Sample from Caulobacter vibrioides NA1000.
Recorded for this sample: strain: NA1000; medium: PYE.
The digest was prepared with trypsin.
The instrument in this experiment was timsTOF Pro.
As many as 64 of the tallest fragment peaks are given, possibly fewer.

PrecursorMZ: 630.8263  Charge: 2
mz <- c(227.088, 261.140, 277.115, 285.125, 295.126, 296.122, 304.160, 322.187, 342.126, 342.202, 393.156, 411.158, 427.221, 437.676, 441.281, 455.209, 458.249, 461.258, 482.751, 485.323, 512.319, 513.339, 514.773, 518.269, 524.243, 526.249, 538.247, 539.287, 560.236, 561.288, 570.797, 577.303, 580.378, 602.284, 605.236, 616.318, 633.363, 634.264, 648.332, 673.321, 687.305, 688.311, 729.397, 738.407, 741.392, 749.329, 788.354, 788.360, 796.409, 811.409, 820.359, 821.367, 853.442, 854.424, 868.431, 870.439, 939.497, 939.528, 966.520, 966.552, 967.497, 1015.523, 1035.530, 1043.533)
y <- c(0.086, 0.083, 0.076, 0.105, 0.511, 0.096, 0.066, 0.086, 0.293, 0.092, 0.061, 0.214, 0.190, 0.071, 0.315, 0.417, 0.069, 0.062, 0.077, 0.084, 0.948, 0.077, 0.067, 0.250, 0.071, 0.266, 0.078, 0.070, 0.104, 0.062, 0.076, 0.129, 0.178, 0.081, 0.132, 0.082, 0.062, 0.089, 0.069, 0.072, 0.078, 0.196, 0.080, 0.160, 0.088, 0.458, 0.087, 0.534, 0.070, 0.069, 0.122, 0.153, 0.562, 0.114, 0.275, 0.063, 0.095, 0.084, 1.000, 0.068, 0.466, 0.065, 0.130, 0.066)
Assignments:
295.126  y2 +FE
749.329  y6
820.359  y7 +A
441.281  b4
512.319  b5 +A
738.407  b7 +PE
853.442  b8 +D
427.221  b8^2
966.520  b9 +I
277.115  y2-18
634.264  y5-18
342.126  PED internal
455.209  PEDI internal
Sequence: KNVVAPEDIFE
Probability: 99%
Other contenders: none found
Formula: C57H89N13O19; Cleavages seen: 5 of 10; Protein match: Leucine--tRNA ligase (leuS, B8GW27); Position in protein: 629-639; Measured neutral mass: 1259.638 Da; Termini: one end was not made by the enzyme; Residues the ladder does not order: K1-V4, P6-E7, F10-E11